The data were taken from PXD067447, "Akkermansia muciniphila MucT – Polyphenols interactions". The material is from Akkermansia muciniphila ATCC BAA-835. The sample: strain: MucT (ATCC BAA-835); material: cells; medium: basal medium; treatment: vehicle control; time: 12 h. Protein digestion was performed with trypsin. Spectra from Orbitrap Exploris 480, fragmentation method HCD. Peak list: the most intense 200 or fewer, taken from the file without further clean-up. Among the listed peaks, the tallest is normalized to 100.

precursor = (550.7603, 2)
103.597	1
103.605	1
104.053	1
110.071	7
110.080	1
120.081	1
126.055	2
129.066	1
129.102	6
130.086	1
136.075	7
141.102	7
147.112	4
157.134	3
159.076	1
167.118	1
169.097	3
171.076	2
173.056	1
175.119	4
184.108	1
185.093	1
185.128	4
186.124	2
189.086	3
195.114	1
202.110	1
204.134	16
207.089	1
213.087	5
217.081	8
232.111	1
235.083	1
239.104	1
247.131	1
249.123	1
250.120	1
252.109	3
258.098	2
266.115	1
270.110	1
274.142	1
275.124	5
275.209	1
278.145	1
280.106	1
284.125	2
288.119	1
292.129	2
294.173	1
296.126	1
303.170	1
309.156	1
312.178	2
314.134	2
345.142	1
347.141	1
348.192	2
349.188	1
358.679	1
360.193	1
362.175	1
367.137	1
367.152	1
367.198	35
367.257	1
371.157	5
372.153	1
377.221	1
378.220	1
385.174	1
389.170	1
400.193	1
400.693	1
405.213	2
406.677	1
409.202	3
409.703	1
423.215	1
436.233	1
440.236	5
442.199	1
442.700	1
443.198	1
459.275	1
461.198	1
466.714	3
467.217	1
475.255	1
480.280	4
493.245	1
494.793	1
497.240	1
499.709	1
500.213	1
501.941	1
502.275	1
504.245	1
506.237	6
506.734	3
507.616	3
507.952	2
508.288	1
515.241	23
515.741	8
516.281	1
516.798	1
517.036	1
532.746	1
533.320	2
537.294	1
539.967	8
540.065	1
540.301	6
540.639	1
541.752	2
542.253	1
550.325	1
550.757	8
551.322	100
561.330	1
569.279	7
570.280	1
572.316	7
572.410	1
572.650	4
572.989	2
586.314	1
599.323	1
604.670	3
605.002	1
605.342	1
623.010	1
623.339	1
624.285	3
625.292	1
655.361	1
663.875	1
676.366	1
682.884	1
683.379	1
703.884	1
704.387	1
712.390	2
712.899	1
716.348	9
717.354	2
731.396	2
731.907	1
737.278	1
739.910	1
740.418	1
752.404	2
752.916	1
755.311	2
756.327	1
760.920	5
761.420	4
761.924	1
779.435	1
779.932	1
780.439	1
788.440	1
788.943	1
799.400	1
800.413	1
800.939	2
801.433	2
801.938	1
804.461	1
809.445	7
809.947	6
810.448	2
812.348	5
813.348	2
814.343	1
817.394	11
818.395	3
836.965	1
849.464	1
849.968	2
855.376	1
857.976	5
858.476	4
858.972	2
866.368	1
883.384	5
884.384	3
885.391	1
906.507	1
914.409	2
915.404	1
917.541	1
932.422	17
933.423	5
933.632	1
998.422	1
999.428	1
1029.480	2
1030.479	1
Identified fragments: 175.119 [y1 +R]; 312.178 [y2 +H]; 440.236 [y3 +Q]; 569.279 [y4 +E]; 716.348 [y5 +F]; 358.679 [y5^2]; 817.394 [y6 +T]; 409.202 [y6^2]; 932.422 [y7 +D]; 466.714 [y7^2]; 1029.480 [y8 +P]; 515.241 [y8^2]; 169.097 [b2 +AP]; 284.125 [b3 +D]; 385.174 [b4 +T]; 400.193 [y6-H2O^2]; 914.409 [y7-H2O]; 506.237 [y8-H2O^2]; 266.115 [b3-H2O]; 141.102 [a2]; 541.752 [parent-H2O^2]; 550.757 [parent^2]; 296.126 [int PDT-H2O]; 314.134 [int PDT]; 110.071 [immonium H]; 120.081 [immonium F]; 400.693 [y6-H2O^2 isotope]; 409.703 [y6^2 isotope]; 467.217 [y7^2 isotope]; 506.734 [y8-H2O^2 isotope]; 515.741 [y8^2 isotope]; 542.253 [parent-H2O^2 isotope]; 570.280 [y4 isotope]; 717.354 [y5 isotope]; 818.395 [y6 isotope]; 915.404 [y7-H2O isotope]; 933.423 [y7 isotope]; 1030.479 [y8 isotope]
Best candidate: APDTFEQHR - 0.99
Elemental formula: C47H69N15O16 | Monoisotopic mass: 1099.5047 Da | Intensity explained: 27% | Bonds covered: 8 of 8 | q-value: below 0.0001 | Organism: Akkermansia muciniphila | Precursor neutral mass: 1099.506 Da | Order not fixed by the main ion series: none